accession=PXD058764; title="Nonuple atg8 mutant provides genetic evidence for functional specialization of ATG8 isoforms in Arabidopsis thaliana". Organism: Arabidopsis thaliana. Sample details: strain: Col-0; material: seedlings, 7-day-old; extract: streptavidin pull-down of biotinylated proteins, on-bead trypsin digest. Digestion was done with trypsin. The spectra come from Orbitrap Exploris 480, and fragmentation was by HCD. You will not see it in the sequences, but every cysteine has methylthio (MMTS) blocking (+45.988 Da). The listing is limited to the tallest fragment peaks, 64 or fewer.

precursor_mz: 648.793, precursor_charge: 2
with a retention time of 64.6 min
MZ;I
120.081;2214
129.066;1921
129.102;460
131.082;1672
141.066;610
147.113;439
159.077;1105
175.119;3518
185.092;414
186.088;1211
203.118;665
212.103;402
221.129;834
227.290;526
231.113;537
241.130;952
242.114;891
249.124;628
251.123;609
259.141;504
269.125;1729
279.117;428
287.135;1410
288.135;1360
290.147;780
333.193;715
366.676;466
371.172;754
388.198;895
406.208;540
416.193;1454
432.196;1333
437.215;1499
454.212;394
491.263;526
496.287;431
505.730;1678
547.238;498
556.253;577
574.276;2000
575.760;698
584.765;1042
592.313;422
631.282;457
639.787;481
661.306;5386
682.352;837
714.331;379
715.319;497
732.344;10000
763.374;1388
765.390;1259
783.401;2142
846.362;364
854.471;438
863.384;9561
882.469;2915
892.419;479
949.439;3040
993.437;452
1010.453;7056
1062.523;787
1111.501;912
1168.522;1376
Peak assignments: [(175.119, "y1"), (290.147, "y2"), (437.215, "y3"), (574.276, "y4"), (661.306, "y5"), (732.344, "y6"), (366.676, "y6^2"), (863.384, "y7"), (432.196, "y7^2"), (1010.453, "y8"), (505.730, "y8^2"), (1111.501, "y9"), (556.253, "y9^2"), (1168.522, "y10"), (584.765, "y10^2"), (129.066, "b2"), (186.088, "b3"), (287.135, "b4"), (714.331, "y6-18"), (715.319, "y6-17"), (846.362, "y7-17"), (575.760, "y10-18^2"), (269.125, "b4-18"), (416.193, "b5-18"), (547.238, "b6-18"), (259.141, "a4"), (639.787, "p-18^2"), (131.082, "internal-GT-28"), (141.066, "internal-GT-18"), (159.077, "internal-GT"), (221.129, "internal-TF-28"), (231.113, "internal-TF-18"), (249.124, "internal-TF"), (251.123, "internal-FM-28"), (279.117, "internal-FM"), (120.081, "Imm-F")]
Candidates:
1. GAGTFMASHFDR (confident, 99%)
Mods: none
Calculated mass: 1295.5717 Da
Matched intensity: 73%
Cleavages seen: 10 of 11
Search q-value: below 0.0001
Measured neutral mass: 1295.571 Da
Cleavage: one end was not made by the enzyme